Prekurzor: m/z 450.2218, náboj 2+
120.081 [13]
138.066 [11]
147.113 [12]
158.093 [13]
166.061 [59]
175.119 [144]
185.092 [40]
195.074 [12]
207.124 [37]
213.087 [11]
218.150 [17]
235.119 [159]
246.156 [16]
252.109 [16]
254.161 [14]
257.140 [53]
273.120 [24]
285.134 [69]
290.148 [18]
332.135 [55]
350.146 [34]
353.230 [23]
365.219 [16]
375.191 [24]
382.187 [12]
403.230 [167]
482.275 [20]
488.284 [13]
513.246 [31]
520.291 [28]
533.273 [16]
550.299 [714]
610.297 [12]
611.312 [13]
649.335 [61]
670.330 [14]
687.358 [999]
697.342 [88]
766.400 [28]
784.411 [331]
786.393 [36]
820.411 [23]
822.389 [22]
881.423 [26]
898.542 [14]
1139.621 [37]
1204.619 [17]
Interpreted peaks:
y5	687.36
y4	550.30
y6	784.41
y3	403.23
internal-PH	235.12
y1	175.12
internal-HF	285.13
b3-H2O	332.14
internal-HF-CO	257.14
a2	185.09
internal-PH-CO	207.12
b3	350.15
internal-HFLD	513.25
y6-H2O	766.40
y2-NH3	273.12
y2	290.15
y4-NH3	533.27
y5-NH3	670.33
y1-NH3	158.09
Imm-F	120.08
internal-PHF	382.19
b5	610.30
b2-H2O	195.07
b2	213.09
Interpretation: DPHFLDR
Confidence: almost certain
Lower-ranked matches: none in contention
PTMs: none
Mass error: -0.7 ppm
Explained intensity: 83%
Bonds covered: 6 of 6
Measured neutral mass: 898.429 Da
Order not fixed by the main ion series: none

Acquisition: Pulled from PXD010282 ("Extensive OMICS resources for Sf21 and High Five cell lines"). Species listed for the study: Spodoptera frugiperda and Trichoplusia ni. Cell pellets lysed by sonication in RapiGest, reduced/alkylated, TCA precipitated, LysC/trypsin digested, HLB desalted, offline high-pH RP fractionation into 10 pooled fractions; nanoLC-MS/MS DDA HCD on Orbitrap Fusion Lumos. The sample: strain: High Five; material: cells; extract: tryptic peptides, high pH reversed-phase prefractionated; method: MaxQuant Andromeda peak list, HCD FTMS. For digestion, trypsin was used. Processing: isotope clusters collapsed and converted to charge 1; other peaks left as measured.